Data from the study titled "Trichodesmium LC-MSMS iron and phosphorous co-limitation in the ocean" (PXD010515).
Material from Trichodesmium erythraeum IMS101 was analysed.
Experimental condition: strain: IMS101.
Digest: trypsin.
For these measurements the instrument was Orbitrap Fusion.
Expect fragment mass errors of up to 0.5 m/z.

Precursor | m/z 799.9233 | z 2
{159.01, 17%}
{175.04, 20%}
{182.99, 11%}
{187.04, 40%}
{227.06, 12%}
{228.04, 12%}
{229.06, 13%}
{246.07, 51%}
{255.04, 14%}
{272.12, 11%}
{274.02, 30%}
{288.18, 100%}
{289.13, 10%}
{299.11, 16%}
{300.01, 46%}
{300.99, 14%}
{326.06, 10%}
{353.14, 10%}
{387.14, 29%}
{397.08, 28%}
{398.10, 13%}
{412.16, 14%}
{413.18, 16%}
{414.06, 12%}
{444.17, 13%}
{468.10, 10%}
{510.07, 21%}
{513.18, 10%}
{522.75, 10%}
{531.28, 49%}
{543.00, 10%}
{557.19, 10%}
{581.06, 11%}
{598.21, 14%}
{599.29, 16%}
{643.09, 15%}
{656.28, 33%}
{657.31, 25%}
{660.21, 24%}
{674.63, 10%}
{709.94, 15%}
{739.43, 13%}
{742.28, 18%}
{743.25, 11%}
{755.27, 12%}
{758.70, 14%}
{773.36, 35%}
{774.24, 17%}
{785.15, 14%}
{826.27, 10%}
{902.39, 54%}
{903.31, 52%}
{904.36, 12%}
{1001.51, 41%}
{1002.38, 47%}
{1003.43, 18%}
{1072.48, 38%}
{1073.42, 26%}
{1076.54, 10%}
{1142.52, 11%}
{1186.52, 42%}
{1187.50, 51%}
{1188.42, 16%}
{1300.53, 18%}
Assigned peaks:
159.01: a2
175.04: y1
187.04: b2
272.12: a3
288.18: y2
300.01: b3
387.14: y7^2
413.18: b4
513.18: y5-H2O
531.28: y5
598.21: b6
660.21: y6
742.28: y14^2
773.36: y7
774.24: y7 isotope
826.27: b8
902.39: y8
1001.51: y9
1072.48: y10
1073.42: y10 isotope
1186.52: y11
Leading candidate: DALLNAVELEGADLR
Certainty: 99%
Mods: none | Calculated monoisotopic mass: 1597.8312 Da | Bonds covered: 12 of 14 | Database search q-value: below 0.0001 | Organism: Trichodesmium erythraeum | Precursor neutral mass: 1597.832 Da | Order taken from the database: G11-D13